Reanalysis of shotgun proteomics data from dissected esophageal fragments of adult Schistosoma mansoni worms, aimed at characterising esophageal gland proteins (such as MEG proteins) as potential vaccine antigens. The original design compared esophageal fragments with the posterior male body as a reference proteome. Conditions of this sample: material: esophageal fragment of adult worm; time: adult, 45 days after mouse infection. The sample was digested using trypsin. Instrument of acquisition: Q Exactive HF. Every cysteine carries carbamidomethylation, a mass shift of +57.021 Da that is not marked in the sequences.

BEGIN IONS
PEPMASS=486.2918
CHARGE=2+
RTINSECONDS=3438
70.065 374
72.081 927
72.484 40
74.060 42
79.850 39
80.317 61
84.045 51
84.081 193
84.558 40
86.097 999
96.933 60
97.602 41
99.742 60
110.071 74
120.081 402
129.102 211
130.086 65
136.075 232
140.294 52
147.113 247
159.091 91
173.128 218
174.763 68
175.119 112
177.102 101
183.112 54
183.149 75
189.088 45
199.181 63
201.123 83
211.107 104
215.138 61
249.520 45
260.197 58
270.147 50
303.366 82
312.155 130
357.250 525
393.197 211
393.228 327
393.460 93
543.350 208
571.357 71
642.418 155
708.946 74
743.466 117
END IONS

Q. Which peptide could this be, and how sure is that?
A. [+42.0106]-SVTVSVPLK - near certain

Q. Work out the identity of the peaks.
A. 147.113 is y(1), 260.197 is y(2), 357.250 is y(3), 543.350 is y(5), 642.418 is y(6), 743.466 is y(7), 129.102 is y(1)-H2O, 130.086 is y(1)-NH3, 211.107 is b(2)-H2O, 312.155 is b(3)-H2O, 201.123 is a(2), 70.065 is immonium P, 72.081 is immonium V, 74.060 is immonium T, 84.081 is immonium K-NH3, 86.097 is immonium L/I

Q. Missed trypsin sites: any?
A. Zero missed sites.

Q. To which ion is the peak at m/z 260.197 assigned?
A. The peak at m/z 260.197 is the ion y(2), which here means the last 2 residues (LK), charge 1+.

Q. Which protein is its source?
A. Linker histone H1 (G4LZC4), residues 2 to 10.

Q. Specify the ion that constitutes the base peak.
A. Peak m/z 86.097 -> immonium L/I: the immonium ion of leucine or isoleucine.